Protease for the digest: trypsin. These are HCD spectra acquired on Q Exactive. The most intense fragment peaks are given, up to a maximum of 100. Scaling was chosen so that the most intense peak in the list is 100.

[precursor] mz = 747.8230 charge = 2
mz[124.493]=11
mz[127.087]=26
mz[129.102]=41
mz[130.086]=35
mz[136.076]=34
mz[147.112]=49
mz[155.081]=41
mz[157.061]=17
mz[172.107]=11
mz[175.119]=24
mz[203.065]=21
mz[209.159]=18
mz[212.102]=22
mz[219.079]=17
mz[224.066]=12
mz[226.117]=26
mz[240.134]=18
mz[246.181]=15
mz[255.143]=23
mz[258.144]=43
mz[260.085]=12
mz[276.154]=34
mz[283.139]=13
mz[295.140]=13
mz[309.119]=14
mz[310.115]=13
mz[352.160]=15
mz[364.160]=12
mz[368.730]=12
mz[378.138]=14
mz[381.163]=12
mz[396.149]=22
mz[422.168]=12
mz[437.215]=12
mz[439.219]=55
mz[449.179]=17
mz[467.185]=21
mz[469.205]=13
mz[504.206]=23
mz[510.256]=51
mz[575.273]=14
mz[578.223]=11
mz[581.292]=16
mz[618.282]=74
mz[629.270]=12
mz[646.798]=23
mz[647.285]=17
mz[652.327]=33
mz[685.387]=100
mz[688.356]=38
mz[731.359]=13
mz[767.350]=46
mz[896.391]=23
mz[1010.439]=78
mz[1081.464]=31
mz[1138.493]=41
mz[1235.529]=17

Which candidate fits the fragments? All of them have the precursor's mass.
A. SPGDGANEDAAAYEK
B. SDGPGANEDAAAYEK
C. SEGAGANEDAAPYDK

B, namely SDGPGANEDAAAYEK. Per candidate, the matched b and y ions number 11 for A, 15 for B and 1 for C.

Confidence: 0.99
Assignments:
mz,ion
127.087,int(GP-CO)
129.102,y1-H2O
130.086,y1-NH3
136.076,imm. Y
147.112,y1
155.081,int(GP)
203.065,b2
212.102,int(GPG)
226.117,int(PGA)
258.144,y2-H2O
260.085,b3
276.154,y2
283.139,int(GPGA)
396.149,b5-H2O
439.219,y3
467.185,b6-H2O
469.205,int(PGANE)
510.256,y4
581.292,y5
618.282,y12(2+)
646.798,y13(2+)
652.327,y6
767.350,y7
896.391,y8
1010.439,y9
1081.464,y10
1138.493,y11